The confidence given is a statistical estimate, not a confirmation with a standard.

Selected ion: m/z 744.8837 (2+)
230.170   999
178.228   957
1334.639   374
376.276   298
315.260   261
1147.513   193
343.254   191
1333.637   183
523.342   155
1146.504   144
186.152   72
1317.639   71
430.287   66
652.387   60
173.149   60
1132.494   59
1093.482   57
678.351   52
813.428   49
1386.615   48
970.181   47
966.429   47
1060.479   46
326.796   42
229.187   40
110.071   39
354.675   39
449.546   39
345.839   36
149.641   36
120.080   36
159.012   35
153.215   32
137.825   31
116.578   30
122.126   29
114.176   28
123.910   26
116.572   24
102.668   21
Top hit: [TMT6plex]-ISSC[Carbamidomethyl]C[Carbamidomethyl]EFK[TMT6plex]
Posterior probability: 0.99
Mods: a TMT 6/10/11-plex tag on the N-terminus, carbamidomethylation on C4, carbamidomethylation on C5 and a TMT 6/10/11-plex tag on K8 | Monoisotopic mass: 1487.7518 Da | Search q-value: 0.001 | Measured neutral mass: 1487.753 Da | Order not fixed by the main ion series: S3-C5
Explained peaks:
230.170   999 "tag ion"
178.228   957 "?"
1334.639   374 "?"
376.276   298 "y1"
315.260   261 "a1"
1147.513   193 "y7 iso1"
343.254   191 "b1"
1333.637   183 "?"
523.342   155 "y2"
1146.504   144 "y7"
186.152   72 "?"
1317.639   71 "?"
430.287   66 "b2"
652.387   60 "y3"
173.149   60 "?"
1132.494   59 "?"
1093.482   57 "?"
678.351   52 "?"
813.428   49 "?"
1386.615   48 "?"
970.181   47 "?"
966.429   47 "b6"
1060.479   46 "?"
326.796   42 "?"
229.187   40 "?"
110.071   39 "?"
354.675   39 "?"
449.546   39 "?"
345.839   36 "?"
149.641   36 "?"
120.080   36 "immonium F"
159.012   35 "?"
153.215   32 "?"
137.825   31 "?"
116.578   30 "?"
122.126   29 "?"
114.176   28 "?"
123.910   26 "?"
116.572   24 "?"
102.668   21 "?"

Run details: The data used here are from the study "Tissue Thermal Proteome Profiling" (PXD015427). The sample was obtained from Rattus norvegicus. Protease for the digest: trypsin. Precursors were fragmented using HCD; instrument: Q Exactive.